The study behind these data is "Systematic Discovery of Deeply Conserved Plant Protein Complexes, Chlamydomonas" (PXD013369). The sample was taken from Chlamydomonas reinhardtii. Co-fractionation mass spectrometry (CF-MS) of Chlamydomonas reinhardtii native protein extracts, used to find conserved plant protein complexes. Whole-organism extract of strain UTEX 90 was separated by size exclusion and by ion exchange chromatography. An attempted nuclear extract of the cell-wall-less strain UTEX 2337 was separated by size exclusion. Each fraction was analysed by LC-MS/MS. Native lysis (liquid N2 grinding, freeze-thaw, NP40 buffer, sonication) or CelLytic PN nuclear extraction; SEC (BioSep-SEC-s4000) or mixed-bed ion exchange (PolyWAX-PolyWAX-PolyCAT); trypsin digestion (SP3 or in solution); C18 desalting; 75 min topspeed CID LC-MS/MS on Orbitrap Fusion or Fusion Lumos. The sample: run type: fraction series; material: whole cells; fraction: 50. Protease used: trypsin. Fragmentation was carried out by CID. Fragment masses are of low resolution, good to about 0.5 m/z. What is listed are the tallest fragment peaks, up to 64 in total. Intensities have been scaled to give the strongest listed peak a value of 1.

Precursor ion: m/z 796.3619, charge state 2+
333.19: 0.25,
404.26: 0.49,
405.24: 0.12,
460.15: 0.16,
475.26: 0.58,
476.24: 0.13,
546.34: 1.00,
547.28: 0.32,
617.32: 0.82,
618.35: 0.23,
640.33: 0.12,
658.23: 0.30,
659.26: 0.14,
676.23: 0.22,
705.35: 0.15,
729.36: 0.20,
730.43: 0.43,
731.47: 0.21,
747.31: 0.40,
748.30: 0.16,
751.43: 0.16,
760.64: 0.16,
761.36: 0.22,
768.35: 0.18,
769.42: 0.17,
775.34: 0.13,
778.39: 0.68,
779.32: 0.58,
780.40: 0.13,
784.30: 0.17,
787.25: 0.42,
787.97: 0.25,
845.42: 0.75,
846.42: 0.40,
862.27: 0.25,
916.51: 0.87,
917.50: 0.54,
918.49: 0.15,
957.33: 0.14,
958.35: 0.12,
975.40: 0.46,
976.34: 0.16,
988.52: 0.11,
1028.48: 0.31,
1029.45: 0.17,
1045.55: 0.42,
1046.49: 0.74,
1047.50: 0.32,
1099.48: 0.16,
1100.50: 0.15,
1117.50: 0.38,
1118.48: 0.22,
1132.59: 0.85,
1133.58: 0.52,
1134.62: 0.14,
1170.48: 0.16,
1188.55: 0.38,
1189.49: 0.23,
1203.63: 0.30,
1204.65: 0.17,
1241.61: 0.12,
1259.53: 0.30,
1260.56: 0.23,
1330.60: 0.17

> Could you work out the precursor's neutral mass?
1590.709 Da, which is the difference m/z − 1.00728 multiplied by 2.

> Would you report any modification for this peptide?
No modifications to list.

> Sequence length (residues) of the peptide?
The peptide has 17 residues.

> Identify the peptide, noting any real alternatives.
SGDEASEADLAAAAASR
Confidence in the match: 99%

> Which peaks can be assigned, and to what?
y(3) (333.19), y(4) (404.26), y(4) isotope (405.24), b(5) (460.15), y(5) (475.26), y(5) isotope (476.24), y(6) (546.34), y(7) (617.32), y(7) isotope (618.35), b(7)-H2O (658.23), b(7)-H2O isotope (659.26), b(7) (676.23), b(8)-H2O (729.36), y(8) (730.43), y(8) isotope (731.47), b(8) (747.31), b(8) isotope (748.30), precursor-H2O++ (787.25), y(9) (845.42), y(9) isotope (846.42), b(9) (862.27), y(10) (916.51), y(10) isotope (917.50), b(10)-H2O (957.33), b(10) (975.40), b(10) isotope (976.34), b(11)-H2O or y(11)-NH3 (1028.48), y(11) (1045.55), b(11) (1046.49), b(11) isotope (1047.50), b(12)-H2O (1099.48), b(12) (1117.50), b(12) isotope (1118.48), y(12) (1132.59), y(12) isotope (1133.58), b(13)-H2O (1170.48), b(13) (1188.55), b(13) isotope (1189.49), y(13) (1203.63), y(13) isotope (1204.65), b(14)-H2O (1241.61), b(14) (1259.53), b(14) isotope (1260.56), b(15) (1330.60)

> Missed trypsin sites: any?
There are none.

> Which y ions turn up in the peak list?
y3, y4, y5, y6, y7, y8, y9, y10, y11, y12 and y13.